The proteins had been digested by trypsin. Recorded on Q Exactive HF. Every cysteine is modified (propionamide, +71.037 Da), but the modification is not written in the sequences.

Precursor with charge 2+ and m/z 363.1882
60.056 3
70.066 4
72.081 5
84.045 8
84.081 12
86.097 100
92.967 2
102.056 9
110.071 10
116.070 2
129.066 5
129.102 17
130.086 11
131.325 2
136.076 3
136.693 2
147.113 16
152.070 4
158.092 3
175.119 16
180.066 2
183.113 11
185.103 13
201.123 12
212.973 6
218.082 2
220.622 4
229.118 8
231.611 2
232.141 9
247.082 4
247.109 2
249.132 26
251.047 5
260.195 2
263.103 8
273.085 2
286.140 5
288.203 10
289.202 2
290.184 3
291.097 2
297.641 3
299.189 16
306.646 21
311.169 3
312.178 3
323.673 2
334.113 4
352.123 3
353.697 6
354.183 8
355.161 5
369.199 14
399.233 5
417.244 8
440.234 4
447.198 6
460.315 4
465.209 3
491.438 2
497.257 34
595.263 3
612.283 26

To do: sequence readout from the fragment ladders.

The precursor has m/z 363.1882 and charge 2+, which gives a neutral mass of 724.362 Da.

Reading from the C-terminal end, the y series starts at water plus a proton (19.018):
y1 175.119: +156.101 = R
y2 232.141: +57.022 = G
y3 369.199: +137.058 = H
y4 440.234: +71.035 = A
y5 497.257: +57.023 = G
y6 612.283: +115.026 = D
MH+ minus the last y ion: 113.09 = L/I

b series, read from the N-terminus, starting from a proton (1.007):
b2 229.118: +228.111 = a gap, perhaps D + L/I, or E + V, or M + P
b3 286.140: +57.022 = G

LDGAHGR is the matched peptide, and its calculated mass is 724.362 Da. Telling L from I takes more than these masses.

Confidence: 0.99
Peak labels:
86.097: L/I immonium
110.071: H immonium
129.066: GA internal
158.092: y1-NH3
175.119: y1
201.123: a2
220.622: y4(2+)
229.118: b2
232.141: y2
249.132: y5(2+)
286.140: b3
297.641: y6-H2O(2+)
306.646: y6(2+)
354.183: precursor-H2O(2+)
369.199: y3
440.234: y4
497.257: y5
595.263: y6-NH3
612.283: y6